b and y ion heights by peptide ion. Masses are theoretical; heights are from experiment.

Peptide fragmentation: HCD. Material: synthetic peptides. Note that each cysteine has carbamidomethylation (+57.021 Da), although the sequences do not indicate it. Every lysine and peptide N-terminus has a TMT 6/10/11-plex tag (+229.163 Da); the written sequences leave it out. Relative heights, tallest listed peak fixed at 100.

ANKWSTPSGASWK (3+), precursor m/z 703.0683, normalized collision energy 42
376.276(89.0) y1,
386.758(100.0) b3^2+,
479.797(37.0) b4^2+,
481.269(2.0) y7^2+,
523.313(52.0) b5^2+,
562.355(34.0) y2,
573.837(13.0) b6^2+,
649.387(31.0) y3,
665.880(2.0) b8^2+,
694.390(3.0) b9^2+,
720.424(8.0) y4,
729.909(1.0) b10^2+,
772.508(20.0) b3,
777.446(16.0) y5,
864.478(21.0) y6,
958.587(6.0) b4,
961.530(29.0) y7,
1045.620(7.0) b5,
1062.578(3.0) y8,
1146.667(3.0) b6,
1149.610(2.0) y9

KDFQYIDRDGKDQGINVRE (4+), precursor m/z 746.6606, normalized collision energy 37
148.060(20.0) y1,
294.218(13.3) b1^2+,
351.731(100.0) b2^2+,
403.230(6.7) y3,
425.265(13.3) b3^2+,
489.295(33.3) b4^2+,
539.295(33.3) y12^3+,
547.300(13.3) b9^3+,
570.826(20.0) b5^2+,
587.428(13.3) b1,
627.368(6.7) b6^2+,
630.357(13.3) y5,
672.875(66.7) y10^2+,
684.882(33.3) b7^2+,
685.393(26.7) b11^3+,
687.378(13.3) y6,
702.455(40.0) b2,
723.735(73.3) b12^3+,
730.389(20.0) y11^2+,
761.396(20.0) y17^3+,
785.428(6.7) b14^3+,
808.439(26.7) y12^2+,
815.437(80.0) y7,
820.446(26.7) b9^2+,
861.137(13.3) b16^3+,
894.160(26.7) b17^3+,
930.464(6.7) y8,
1141.590(13.3) y17^2+,
1344.743(6.7) y10,
1368.756(13.3) b7

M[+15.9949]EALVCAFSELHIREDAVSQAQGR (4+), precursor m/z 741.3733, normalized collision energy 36
175.119(22.0) y1,
232.140(4.0) y2,
377.206(3.0) b1,
431.236(8.0) y4,
506.248(23.0) b2,
527.281(2.0) y14^3+,
559.295(6.0) y5,
577.285(53.0) b3,
599.306(3.0) y16^3+,
608.805(5.0) y11^2+,
646.327(17.0) y6,
665.347(15.0) y12^2+,
690.369(100.0) b4,
733.877(27.0) y13^2+,
745.395(7.0) y7,
789.438(57.0) b5,
790.419(52.0) y14^2+,
816.432(28.0) y8,
854.940(27.0) y15^2+,
898.456(77.0) y16^2+,
931.459(6.0) y9,
949.468(12.0) b6,
971.990(71.0) y17^2+,
1007.509(61.0) y18^2+,
1020.506(14.0) b7,
1060.502(7.0) y10,
1087.524(65.0) y19^2+,
1137.058(8.0) y20^2+

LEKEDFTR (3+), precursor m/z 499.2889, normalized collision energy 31
175.119(29.0) y1,
276.167(2.0) y2,
343.254(4.0) b1,
415.281(4.0) b3^2+,
423.235(37.0) y3,
472.297(5.0) b2,
479.802(11.0) b4^2+,
512.785(7.0) y6^2+,
537.316(100.0) b5^2+,
577.306(8.0) y7^2+,
610.850(27.0) b6^2+,
661.374(36.0) b7^2+,
667.305(2.0) y5

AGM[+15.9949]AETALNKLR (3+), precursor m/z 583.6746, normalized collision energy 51
175.119(100.0) y1,
288.203(16.0) y2,
301.207(38.0) b1,
358.229(62.0) b2,
380.256(4.0) y4^2+,
436.798(5.0) y5^2+,
472.316(49.0) y6^2+,
505.264(20.0) b3,
522.840(15.0) y7^2+,
576.301(11.0) b4,
587.361(10.0) y8^2+,
622.880(12.0) y9^2+,
705.344(5.0) b5,
759.504(16.0) y4,
872.588(13.0) y5,
943.625(15.0) y6,
1044.673(17.0) y7,
1173.715(10.0) y8,
1244.752(7.0) y9

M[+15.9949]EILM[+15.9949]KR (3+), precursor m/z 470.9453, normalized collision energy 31
175.119(100.0) y1,
266.692(42.0) y2^2+,
340.210(4.0) y3^2+,
377.206(15.0) b1,
396.752(8.0) y4^2+,
453.294(77.0) y5^2+,
506.248(87.0) b2,
517.815(65.0) y6^2+,
618.858(26.0) b6^2+,
619.332(73.0) b3,
732.416(21.0) b4

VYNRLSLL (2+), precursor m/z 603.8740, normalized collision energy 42
132.102(14.0) y1,
245.186(16.0) y2,
329.239(100.0) b1,
332.218(3.0) y3,
381.727(48.0) b4^2+,
438.269(7.0) b5^2+,
445.302(7.0) y4,
481.785(21.0) b6^2+,
492.302(62.0) b2,
538.327(9.0) b7^2+,
601.403(8.0) y5,
606.345(37.0) b3,
715.446(8.0) y6,
762.446(2.0) b4,
878.509(32.0) y7

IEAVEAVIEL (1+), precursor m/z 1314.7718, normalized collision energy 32
343.254(15.0) b1,
472.297(28.0) b2,
543.334(46.0) b3,
642.402(46.0) b4,
771.445(73.0) b5,
842.482(100.0) b6,
941.551(77.0) b7,
1054.635(26.0) b8,
1183.677(15.0) b9

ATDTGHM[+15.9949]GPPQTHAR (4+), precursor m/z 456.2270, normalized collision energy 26
175.119(11.5) y1,
192.111(12.8) y3^2+,
242.635(11.5) y4^2+,
246.156(15.4) y2,
383.215(21.8) y3,
406.709(42.3) b6^2+,
432.228(30.8) y8^2+,
435.875(28.2) y12^3+,
480.226(16.7) b7^2+,
484.263(57.7) y4,
505.745(20.5) y9^2+,
508.737(100.0) b8^2+,
517.282(51.3) b3,
557.263(38.5) b9^2+,
612.321(20.5) y5,
669.819(10.3) b11^2+,
675.351(32.1) b5,
709.374(23.1) y6

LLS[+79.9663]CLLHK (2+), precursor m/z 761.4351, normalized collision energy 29
343.254(58.0) b1,
376.276(100.0) y1,
456.338(46.0) b2,
513.335(81.0) y2,
896.451(14.0) b5,
899.533(50.0) y5,
1009.535(36.0) b6,
1146.594(25.0) b7

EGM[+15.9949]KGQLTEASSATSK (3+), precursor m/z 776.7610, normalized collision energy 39
359.213(40.6) b1,
376.276(59.5) y1,
416.234(8.1) b2,
460.767(5.4) b4^2+,
463.308(66.2) y2,
489.278(5.4) b5^2+,
553.307(31.1) b6^2+,
563.270(2.7) b3,
564.355(100.0) y3,
609.849(23.0) b7^2+,
635.393(48.7) y4,
660.373(18.9) b8^2+,
722.425(64.8) y5,
724.895(33.8) b9^2+,
760.413(17.6) b10^2+,
803.929(6.8) b11^2+,
809.457(82.4) y6,
847.445(5.4) b12^2+,
880.494(55.4) y7,
882.964(8.1) b13^2+,
883.507(16.2) y13^2+,
1009.536(32.4) y8,
1110.584(27.0) y9,
1223.668(9.5) y10

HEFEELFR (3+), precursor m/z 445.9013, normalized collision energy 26
175.119(24.0) y1,
184.118(13.0) b1^2+,
218.139(3.0) y3^2+,
248.639(51.0) b2^2+,
322.174(61.0) b3^2+,
367.229(77.0) b1,
386.695(51.0) b4^2+,
420.716(6.0) y6^2+,
435.271(55.0) y3,
451.216(28.0) b5^2+,
496.272(100.0) b2,
507.758(3.0) b6^2+,
564.314(93.0) y4,
643.340(22.0) b3,
693.357(94.0) y5,
772.383(12.0) b4,
840.425(27.0) y6,
901.425(9.0) b5,
969.468(3.0) y7,
1014.509(1.0) b6